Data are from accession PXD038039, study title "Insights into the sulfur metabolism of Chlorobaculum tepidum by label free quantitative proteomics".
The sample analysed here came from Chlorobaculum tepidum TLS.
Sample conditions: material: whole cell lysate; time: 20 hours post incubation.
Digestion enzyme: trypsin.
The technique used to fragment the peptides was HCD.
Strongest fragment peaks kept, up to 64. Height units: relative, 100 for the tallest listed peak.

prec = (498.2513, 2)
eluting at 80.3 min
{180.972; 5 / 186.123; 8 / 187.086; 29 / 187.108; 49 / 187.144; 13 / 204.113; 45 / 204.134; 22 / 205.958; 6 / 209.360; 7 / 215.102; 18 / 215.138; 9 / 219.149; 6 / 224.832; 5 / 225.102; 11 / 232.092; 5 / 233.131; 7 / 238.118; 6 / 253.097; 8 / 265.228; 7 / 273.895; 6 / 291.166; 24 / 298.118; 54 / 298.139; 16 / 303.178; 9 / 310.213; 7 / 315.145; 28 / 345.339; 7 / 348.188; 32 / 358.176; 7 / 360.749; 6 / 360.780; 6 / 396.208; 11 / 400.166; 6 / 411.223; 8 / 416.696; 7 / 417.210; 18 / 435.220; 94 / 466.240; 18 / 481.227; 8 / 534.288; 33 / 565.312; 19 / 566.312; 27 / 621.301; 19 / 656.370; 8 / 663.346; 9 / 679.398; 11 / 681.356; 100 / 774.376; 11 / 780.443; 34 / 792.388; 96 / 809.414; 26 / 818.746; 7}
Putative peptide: WQFVSGSGK
ID confidence: very high
Could also be: none close
Modifications: none | Formula: C46H66N12O13 | Theoretical neutral mass: 994.4872 Da | Intensity explained: 59% | Bonds covered: 7 of 8 | Species: Chlorobaculum tepidum | Residues whose order the peaks leave open: G8-K9
Annotated peaks:
| m/z | ion |
|---|---|
| 186.12 | y2-H2O |
| 187.11 | y2-NH3 |
| 204.13 | y2 |
| 232.09 | internal-SGS |
| 291.17 | y3 |
| 298.12 | b2-NH3 |
| 315.15 | b2 |
| 348.19 | y4 |
| 396.21 | y8-H2O++ |
| 417.21 | y5-H2O |
| 435.22 | y5 |
| 534.29 | y6 |
| 663.35 | y7-H2O |
| 681.36 | y7 |
| 792.39 | y8-NH3 |
| 809.41 | y8 |